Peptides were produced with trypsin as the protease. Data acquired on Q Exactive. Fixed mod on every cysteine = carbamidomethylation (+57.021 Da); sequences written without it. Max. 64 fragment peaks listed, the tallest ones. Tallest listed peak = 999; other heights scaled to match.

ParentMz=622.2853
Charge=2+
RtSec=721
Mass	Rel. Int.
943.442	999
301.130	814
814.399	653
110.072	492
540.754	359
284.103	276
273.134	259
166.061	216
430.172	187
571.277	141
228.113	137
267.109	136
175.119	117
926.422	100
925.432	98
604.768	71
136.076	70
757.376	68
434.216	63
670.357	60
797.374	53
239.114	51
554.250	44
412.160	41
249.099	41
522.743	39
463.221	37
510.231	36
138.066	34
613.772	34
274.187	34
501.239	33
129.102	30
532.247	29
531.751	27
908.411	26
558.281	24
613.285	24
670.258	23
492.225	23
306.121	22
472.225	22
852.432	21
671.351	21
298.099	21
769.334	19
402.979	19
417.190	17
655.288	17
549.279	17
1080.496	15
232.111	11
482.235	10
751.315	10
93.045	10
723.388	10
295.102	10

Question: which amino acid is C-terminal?
R = arginine.

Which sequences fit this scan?
YHEGSVHCVR
P(correct): 99%

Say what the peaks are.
[(175.119, "y1"), (274.187, "y2"), (434.216, "y3"), (571.277, "y4"), (757.376, "y6"), (814.399, "y7"), (943.442, "y8"), (472.225, "y8++"), (1080.496, "y9"), (540.754, "y9++"), (301.130, "b2"), (430.172, "b3"), (417.190, "y3-NH3"), (554.250, "y4-NH3"), (797.374, "y7-NH3"), (925.432, "y8-H2O"), (926.422, "y8-NH3"), (463.221, "y8-H2O++"), (531.751, "y9-H2O++"), (412.160, "b3-H2O"), (655.288, "b6-H2O"), (273.134, "a2"), (613.285, "precursor-H2O++"), (613.772, "precursor-NH3++"), (239.114, "int HE-CO"), (249.099, "int HE-H2O"), (267.109, "int HE"), (298.099, "int HC"), (110.072, "H immonium"), (136.076, "Y immonium"), (532.247, "y9-H2O++ iso1")]

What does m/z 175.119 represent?
m/z 175.119 is assigned as y1, that is, the last residue (R), charge 1+.

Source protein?
Uncharacterized protein (MEDL_47722, A0A8S3TN38), residues 477 to 486.

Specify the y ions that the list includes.
y1, y2, y3, y4, y6, y7, y8 and y9.

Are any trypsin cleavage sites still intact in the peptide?
No missed sites.